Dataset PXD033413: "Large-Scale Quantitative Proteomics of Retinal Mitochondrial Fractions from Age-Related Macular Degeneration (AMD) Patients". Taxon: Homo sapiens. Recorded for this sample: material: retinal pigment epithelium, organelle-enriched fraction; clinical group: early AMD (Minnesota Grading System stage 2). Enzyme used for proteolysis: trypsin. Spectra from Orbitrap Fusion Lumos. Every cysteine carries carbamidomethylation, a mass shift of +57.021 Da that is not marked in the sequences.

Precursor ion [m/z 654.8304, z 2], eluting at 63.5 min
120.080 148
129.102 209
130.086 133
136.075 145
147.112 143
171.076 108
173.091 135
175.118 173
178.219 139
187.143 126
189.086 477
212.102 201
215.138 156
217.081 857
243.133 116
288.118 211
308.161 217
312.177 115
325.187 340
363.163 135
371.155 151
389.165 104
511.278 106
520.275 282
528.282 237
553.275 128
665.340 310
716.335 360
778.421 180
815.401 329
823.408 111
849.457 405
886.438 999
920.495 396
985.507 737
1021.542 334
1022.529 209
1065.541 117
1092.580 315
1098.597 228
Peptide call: SEATAAIHSFFK [0.99]
Modified residues: none
Molecular formula: C60H89N15O18
Theoretical neutral mass: 1307.6510 Da
Intensity explained: 47%
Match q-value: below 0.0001
From protein: Asparaginyl-tRNA synthetase (NARS2, Q96I59)
Observed mass: 1307.646 Da
Order taken from the database: S1-E2, S9-F11
Peak assignments:
120.080,F immonium
129.102,y1-H2O
130.086,y1-NH3
147.112,y1
173.091,internal AT
189.086,a2
217.081,b2
288.118,b3
371.155,b4-H2O
389.165,b4
511.278,y9++
528.282,y4
665.340,y5
778.421,y6
849.457,y7
920.495,y8
1021.542,y9
1092.580,y10
Looks chimeric with: NPLVAVYYTNR/2 at m/z 655.35, with y1 175.118, b2 212.102, b3 325.187, y4 553.275, y5 716.335, y6 815.401, y7 886.438, y8 985.507, y9 1098.597